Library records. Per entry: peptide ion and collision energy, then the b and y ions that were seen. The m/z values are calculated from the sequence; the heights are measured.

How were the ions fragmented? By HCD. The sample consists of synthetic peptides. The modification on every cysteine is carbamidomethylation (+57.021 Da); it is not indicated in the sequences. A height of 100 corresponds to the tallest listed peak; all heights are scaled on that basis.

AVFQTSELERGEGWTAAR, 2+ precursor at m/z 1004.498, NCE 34
171.113 / 36 b2
175.119 / 100 y1
246.156 / 19 y2
317.193 / 13 y3
318.181 / 24 b3
418.241 / 12 y4
446.240 / 7 b4
502.257 / 53 y9^2
547.287 / 11 b5
604.320 / 9 y5
623.320 / 54 y11^2
661.342 / 68 y6
687.842 / 7 y12^2
731.358 / 16 y13^2
763.362 / 7 b7
781.882 / 14 y14^2
790.384 / 6 y7
845.911 / 12 y15^2
846.405 / 9 b15^2
847.406 / 55 y8
919.445 / 23 y16^2
1161.590 / 16 b10
1347.654 / 37 b12
1404.675 / 12 b13
1562.756 / 13 y14
1590.755 / 7 b14
1833.877 / 20 b17

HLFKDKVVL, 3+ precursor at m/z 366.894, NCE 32
132.102 / 61 y1
231.170 / 5 y2
251.150 / 100 b2
263.660 / 1 b4^2
321.174 / 6 b5^2
385.221 / 30 b6^2
398.219 / 17 b3
434.756 / 24 b7^2
458.334 / 1 y4
484.290 / 6 b8^2
526.314 / 4 b4
641.341 / 7 b5
701.456 / 1 y6
769.436 / 6 b6
868.504 / 2 b7

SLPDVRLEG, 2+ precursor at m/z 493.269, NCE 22
201.123 / 8 b2
205.082 / 1 y2
298.176 / 1 b3
318.166 / 1 y3
393.211 / 100 y7^2
449.753 / 1 y8^2
455.753 / 1 b8^2
474.267 / 1 y4
573.336 / 2 y5
668.373 / 1 b6
688.362 / 1 y6
781.457 / 1 b7
785.415 / 20 y7